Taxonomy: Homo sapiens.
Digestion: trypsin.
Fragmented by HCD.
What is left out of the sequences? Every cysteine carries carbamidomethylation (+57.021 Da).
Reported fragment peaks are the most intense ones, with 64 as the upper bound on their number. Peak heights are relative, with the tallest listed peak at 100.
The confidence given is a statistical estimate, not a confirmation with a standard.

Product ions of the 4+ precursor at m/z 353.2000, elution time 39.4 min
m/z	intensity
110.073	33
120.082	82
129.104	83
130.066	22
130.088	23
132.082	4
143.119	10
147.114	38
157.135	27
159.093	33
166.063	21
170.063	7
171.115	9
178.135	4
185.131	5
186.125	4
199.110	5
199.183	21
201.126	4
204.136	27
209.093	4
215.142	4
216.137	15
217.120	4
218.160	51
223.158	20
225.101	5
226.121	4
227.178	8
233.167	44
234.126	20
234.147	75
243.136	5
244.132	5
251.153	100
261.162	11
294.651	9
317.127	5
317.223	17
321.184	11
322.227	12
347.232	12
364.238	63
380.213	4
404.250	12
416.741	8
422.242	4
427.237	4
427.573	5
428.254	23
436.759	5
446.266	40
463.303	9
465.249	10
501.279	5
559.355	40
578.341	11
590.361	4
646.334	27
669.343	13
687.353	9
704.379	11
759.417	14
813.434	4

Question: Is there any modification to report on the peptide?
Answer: No modifications to list.

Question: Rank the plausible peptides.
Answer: IHLVDKWNGLSK (0.90)

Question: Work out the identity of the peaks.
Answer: immonium H = 110.073, y1-H2O = 129.104, y1-NH3 = 130.088, y1 = 147.114, immonium W = 159.093, y2-H2O = 216.137, y2-NH3 = 217.120, a2 = 223.158, y2 = 234.147, b2 = 251.153, y3 = 347.232, b3 = 364.238, y4 = 404.250, y7^2+ = 416.741, b4 = 463.303, y8-H2O^2+ = 465.249, y6-NH3 = 687.353, y6 = 704.379